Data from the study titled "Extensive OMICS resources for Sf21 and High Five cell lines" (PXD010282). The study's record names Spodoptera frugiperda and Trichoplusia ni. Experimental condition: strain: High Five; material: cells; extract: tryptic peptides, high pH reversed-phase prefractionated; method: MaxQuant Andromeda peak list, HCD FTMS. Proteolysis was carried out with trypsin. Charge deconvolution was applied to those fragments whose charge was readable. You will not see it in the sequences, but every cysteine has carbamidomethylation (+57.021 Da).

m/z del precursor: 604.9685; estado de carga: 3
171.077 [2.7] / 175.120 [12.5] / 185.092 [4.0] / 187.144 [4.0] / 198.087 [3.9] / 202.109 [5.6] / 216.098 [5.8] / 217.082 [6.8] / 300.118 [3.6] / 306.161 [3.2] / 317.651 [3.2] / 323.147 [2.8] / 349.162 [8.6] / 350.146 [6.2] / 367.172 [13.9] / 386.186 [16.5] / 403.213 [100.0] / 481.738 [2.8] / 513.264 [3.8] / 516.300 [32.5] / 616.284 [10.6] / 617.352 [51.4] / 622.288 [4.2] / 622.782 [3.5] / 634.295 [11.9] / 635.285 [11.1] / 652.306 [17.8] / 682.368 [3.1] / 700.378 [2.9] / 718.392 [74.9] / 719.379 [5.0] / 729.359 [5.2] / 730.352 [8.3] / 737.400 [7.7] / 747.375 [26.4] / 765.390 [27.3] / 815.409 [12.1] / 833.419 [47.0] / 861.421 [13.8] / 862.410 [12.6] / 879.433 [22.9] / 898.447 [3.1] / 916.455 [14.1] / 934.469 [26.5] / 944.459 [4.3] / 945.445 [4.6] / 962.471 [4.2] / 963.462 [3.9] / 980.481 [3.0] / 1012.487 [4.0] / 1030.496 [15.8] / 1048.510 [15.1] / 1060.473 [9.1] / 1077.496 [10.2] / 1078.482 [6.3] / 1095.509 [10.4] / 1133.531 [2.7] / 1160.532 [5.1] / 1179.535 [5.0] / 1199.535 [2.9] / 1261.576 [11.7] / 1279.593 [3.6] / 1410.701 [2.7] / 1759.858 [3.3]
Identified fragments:
- y3, 403.213
- y6, 718.392
- y7, 833.419
- y4, 516.300
- b7, 765.390
- y8, 934.469
- b7-H2O, 747.375
- b8, 879.433
- b6, 652.306
- y3-NH3, 386.186
- y9-H2O, 1030.496
- y9, 1048.510
- y8-H2O, 916.455
- b3, 367.172
- b8-H2O, 861.421
- b8-NH3, 862.410
- y1, 175.120
- y7-H2O, 815.409
- b6-H2O, 634.295
- b6-NH3, 635.285
- b10, 1095.509
- b10-H2O, 1077.496
- b3-H2O, 349.162
- a7, 737.400
- TD internal, 217.082
- b10-NH3, 1078.482
- b3-NH3, 350.146
- NT internal, 216.098
- y3++, 202.109
- b11-NH3, 1179.535
- b9-H2O, 962.471
- PS internal, 185.092
- b9-NH3, 963.462
- NT-H2O internal, 198.087
- PSTIN internal, 513.264
- b12-H2O, 1279.593
- b6-H2O++, 317.651
- y2, 306.161
- b9, 980.481
- y6-H2O, 700.378
- b9-H2O++, 481.738
- b13, 1410.701
Top hit: QTHPSTINTDTTIPMR 0.99
PTMs: none
Intensity explained: 80%
Backbone bonds with an ion: 10 of 15
From protein: 116 kDa U5 small nuclear ribonucleoprotein component (LOC113494621, A0A7E5VKK1)
Protein positions: 152-167
Organism: Trichoplusia ni